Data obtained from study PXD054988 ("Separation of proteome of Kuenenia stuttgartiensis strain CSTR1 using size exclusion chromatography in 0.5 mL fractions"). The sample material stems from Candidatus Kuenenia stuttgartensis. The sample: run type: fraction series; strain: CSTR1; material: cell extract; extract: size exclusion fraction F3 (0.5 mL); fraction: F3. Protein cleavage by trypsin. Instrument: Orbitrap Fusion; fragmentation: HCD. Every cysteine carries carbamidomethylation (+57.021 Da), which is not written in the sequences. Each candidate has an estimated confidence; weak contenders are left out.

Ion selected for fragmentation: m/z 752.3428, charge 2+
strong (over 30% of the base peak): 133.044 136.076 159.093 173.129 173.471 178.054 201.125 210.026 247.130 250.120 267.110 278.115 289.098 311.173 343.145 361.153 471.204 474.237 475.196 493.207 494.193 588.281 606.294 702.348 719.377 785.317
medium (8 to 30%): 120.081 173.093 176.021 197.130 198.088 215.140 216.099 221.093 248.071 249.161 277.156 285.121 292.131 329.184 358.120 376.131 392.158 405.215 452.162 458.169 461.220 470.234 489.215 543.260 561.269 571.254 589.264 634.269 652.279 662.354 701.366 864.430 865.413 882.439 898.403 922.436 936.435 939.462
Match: NYNTILYGACSID
Confidence: secure
Calculated mass: 1502.6711 Da
Precursor error: -0.1 ppm
Intensity explained: 70%
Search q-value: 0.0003
Precursor neutral mass: 1502.671 Da
Cleavage: one end was not made by the enzyme
Order taken from the database: N1-Y2, C10-S11, I12-D13
Annotation: 475.20 -> b4-H2O, 278.12 -> b2, 250.12 -> a2, 136.08 -> imm Y, 588.28 -> b5-H2O, 493.21 -> b4, 173.13 -> internal SI-CO, 133.04 -> imm C(cam), 361.15 -> internal CSI, 201.13 -> internal SI, 247.13 -> y2, 719.38 -> b6, 343.15 -> internal CSI-H2O, 311.17 -> internal NTI-H2O, 289.10 -> internal GAC, 785.32 -> y7, 702.35 -> b6-NH3, 494.19 -> y4, 606.29 -> b5, 392.16 -> b3, 939.46 -> b8, 216.10 -> internal NT, 292.13 -> internal YGA, 865.41 -> b7-NH3, 248.07 -> internal CS, 329.18 -> internal NTI, 882.44 -> b7, 249.16 -> internal LY-CO, 376.13 -> internal GACS, 864.43 -> b7-H2O, 701.37 -> b6-H2O, 452.16 -> internal YGAC, 277.16 -> internal LY, 197.13 -> internal TI-H2O, 198.09 -> internal NT-H2O, 405.22 -> internal LYGA, 898.40 -> y8, 215.14 -> internal TI, 221.09 -> internal YG, 922.44 -> b8-NH3, 589.26 -> b5-NH3